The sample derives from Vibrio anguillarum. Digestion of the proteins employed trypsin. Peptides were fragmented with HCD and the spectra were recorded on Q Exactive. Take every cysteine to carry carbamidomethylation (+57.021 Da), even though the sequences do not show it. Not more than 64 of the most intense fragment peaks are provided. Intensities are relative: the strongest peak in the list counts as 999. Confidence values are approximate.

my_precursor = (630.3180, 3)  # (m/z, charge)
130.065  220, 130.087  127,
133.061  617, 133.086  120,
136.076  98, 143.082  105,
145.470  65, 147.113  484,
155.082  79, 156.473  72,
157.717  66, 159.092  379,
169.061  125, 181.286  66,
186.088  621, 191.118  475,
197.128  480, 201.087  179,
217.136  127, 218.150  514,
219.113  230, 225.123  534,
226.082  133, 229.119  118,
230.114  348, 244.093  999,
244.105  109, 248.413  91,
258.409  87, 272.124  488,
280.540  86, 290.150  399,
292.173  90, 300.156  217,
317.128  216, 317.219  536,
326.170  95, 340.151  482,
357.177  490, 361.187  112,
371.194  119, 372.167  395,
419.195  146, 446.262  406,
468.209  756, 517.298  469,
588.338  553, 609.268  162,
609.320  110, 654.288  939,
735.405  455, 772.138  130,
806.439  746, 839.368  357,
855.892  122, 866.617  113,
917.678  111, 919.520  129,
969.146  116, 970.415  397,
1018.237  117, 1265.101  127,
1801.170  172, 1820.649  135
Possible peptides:
1) (pyro)-QLDQWGQMLAFAAEVAK	high, 99%
Mass error: +7.0 ppm; Protein: ATP synthase subunit delta (atpH, A0A191W7K5); Taxon: Vibrio anguillarum; Residues the ladder does not order: Q1-L2, G6-Q7
Fragment assignments: 130.09 y1-NH3 | 143.08 internal AA | 147.11 y1 | 159.09 W immonium | 186.09 internal GQ | 191.12 internal AF-CO | 197.13 a2 | 201.09 internal AE | 218.15 y2 | 219.11 internal AF | 225.12 b2 | 229.12 internal LD | 244.09 internal DQ | 272.12 internal AAE | 290.15 internal AFA | 300.16 internal AEV | 317.13 internal GQM | 317.22 y3 | 340.15 b3 | 357.18 internal LDQ | 361.19 internal AFAA | 371.19 internal AAEV | 372.17 internal QWG | 419.20 internal FAAE | 446.26 y4 | 468.21 b4 | 517.30 y5 | 588.34 y6 | 609.32 y12-H2O++ | 654.29 b5 | 735.41 y7 | 806.44 y8 | 839.37 b7 | 919.52 y9 | 970.42 b8